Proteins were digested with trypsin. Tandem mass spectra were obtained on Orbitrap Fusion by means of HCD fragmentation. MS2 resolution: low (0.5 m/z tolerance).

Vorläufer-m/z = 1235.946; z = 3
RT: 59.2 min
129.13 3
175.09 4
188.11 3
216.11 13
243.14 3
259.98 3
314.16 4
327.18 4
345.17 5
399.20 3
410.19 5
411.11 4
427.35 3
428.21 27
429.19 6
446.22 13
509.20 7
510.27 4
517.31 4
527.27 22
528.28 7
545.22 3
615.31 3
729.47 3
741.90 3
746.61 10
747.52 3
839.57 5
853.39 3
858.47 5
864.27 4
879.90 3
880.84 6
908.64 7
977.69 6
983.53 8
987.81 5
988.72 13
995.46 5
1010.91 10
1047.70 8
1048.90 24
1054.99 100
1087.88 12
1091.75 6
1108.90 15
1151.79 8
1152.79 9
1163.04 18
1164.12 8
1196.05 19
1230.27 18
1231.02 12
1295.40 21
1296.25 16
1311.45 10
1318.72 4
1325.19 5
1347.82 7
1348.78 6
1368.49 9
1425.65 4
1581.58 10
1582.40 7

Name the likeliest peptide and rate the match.
NTETVPSQNNSGSSSPVFNFRHPLLSPGGPQSPLR, 99%

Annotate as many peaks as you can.
y1 at 175.09, y10 at 995.46, y13 at 1318.72, y18 2+ at 1010.91, y20 2+ at 1108.90, y22 2+ at 1196.05, y25 2+ at 1311.45, y26 2+ at 1368.49, y30 2+ at 1581.58, y30 3+ at 1054.99, y31 3+ at 1087.88, b2 at 216.11, b3 at 345.17, b4 at 446.22, b5 at 545.22, b7 at 729.47, b3-H2O at 327.18, b4-H2O at 428.21, b5-H2O at 527.27, a2 at 188.11, a5 at 517.31, y30-H2O 3+ or y30-NH3 3+ at 1048.90

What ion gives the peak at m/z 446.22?
At m/z 446.22: b4, corresponding to the first 4 residues (NTET), charge 1+.

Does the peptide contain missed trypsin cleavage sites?
The missed-cleavage count is 1, with no cut after R21.

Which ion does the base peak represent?
m/z: 1054.99 | Ion: y30 3+ | Description: the last 30 residues (PSQNNSGSSSPVFNFRHPLLSPGGPQSPLR), charge 3+

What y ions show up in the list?
y1, y10, y13, y18, y20, y22, y25, y26, y30 and y31.